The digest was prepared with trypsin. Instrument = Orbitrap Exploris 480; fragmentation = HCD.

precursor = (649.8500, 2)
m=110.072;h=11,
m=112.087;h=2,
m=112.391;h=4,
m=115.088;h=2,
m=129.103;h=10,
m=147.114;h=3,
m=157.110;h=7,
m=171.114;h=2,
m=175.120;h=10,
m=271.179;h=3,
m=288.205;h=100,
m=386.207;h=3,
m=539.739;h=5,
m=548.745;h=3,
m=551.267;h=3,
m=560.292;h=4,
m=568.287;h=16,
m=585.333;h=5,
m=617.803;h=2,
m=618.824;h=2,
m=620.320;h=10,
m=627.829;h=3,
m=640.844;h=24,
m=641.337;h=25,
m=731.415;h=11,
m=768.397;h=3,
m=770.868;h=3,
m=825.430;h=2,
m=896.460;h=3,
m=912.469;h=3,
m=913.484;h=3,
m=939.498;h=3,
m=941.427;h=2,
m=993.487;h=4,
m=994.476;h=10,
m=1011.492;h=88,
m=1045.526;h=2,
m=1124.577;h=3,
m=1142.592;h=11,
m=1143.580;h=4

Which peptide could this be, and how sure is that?
RPAAGDQTVDLR [0.99]

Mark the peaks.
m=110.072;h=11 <?>,
m=112.087;h=2 <R-NH3 immonium>,
m=112.391;h=4 <?>,
m=115.088;h=2 <?>,
m=129.103;h=10 <?>,
m=147.114;h=3 <?>,
m=157.110;h=7 <y1-H2O>,
m=171.114;h=2 <?>,
m=175.120;h=10 <y1>,
m=271.179;h=3 <y2-NH3>,
m=288.205;h=100 <y2>,
m=386.207;h=3 <y3-NH3>,
m=539.739;h=5 <?>,
m=548.745;h=3 <?>,
m=551.267;h=3 <b6-NH3>,
m=560.292;h=4 <?>,
m=568.287;h=16 <b6>,
m=585.333;h=5 <y5-H2O>,
m=617.803;h=2 <?>,
m=618.824;h=2 <?>,
m=620.320;h=10 <?>,
m=627.829;h=3 <?>,
m=640.844;h=24 <prec-H2O^2+>,
m=641.337;h=25 <prec-NH3^2+>,
m=731.415;h=11 <y6>,
m=768.397;h=3 <?>,
m=770.868;h=3 <?>,
m=825.430;h=2 <?>,
m=896.460;h=3 <b9>,
m=912.469;h=3 <?>,
m=913.484;h=3 <?>,
m=939.498;h=3 <?>,
m=941.427;h=2 <?>,
m=993.487;h=4 <b10-H2O>,
m=994.476;h=10 <b10-NH3>,
m=1011.492;h=88 <b10>,
m=1045.526;h=2 <y10>,
m=1124.577;h=3 <b11>,
m=1142.592;h=11 <y11>,
m=1143.580;h=4 <?>